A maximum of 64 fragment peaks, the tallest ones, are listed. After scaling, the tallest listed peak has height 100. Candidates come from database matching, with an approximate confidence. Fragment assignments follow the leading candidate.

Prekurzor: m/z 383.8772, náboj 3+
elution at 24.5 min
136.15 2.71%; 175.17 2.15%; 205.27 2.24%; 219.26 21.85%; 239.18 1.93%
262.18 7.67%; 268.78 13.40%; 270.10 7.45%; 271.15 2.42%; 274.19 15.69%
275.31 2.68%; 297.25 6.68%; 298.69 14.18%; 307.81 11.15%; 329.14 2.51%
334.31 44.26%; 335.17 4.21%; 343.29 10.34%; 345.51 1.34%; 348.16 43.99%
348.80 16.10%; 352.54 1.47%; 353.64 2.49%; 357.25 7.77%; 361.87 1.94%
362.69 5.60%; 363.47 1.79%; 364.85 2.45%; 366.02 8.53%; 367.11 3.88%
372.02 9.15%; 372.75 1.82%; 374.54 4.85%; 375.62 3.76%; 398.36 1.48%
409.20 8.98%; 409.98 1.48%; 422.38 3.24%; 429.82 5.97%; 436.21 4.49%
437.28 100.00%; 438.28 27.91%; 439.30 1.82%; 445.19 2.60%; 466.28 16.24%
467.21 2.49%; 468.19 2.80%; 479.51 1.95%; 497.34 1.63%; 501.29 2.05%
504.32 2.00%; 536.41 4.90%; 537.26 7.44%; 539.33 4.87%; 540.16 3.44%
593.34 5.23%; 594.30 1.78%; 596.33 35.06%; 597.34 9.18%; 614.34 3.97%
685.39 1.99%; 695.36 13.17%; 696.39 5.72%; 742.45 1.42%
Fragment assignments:
imm Y: 136.15
y1: 175.17
y3²⁺: 219.26
y4²⁺: 268.78
y2: 274.19
y5²⁺: 297.25
b6-H2O²⁺: 298.69
b6²⁺: 307.81
a3: 329.14
b7-H2O²⁺: 348.16
y3: 437.28
y3 M+1: 438.28
y8-H2O²⁺: 466.28
y4: 536.41
y5: 593.34
y5 M+1: 594.30
b6-H2O: 596.33
b6-H2O M+1: 597.34
b6: 614.34
b7-H2O: 695.36
Interpretation: EAREAGVYVR, 99%
Theoretical neutral mass: 1148.5938 Da
Mass error: +13.8 ppm

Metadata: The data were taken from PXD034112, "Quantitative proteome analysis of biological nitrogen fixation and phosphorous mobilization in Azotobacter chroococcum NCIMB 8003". Experimental condition: organism: Azotobacter chroococcum; strain: NCIMB 8003; material: cells. Proteins were digested with trypsin. Measured on Orbitrap Fusion (CID). Low-resolution MS/MS; allow 0.5 m/z on fragment masses.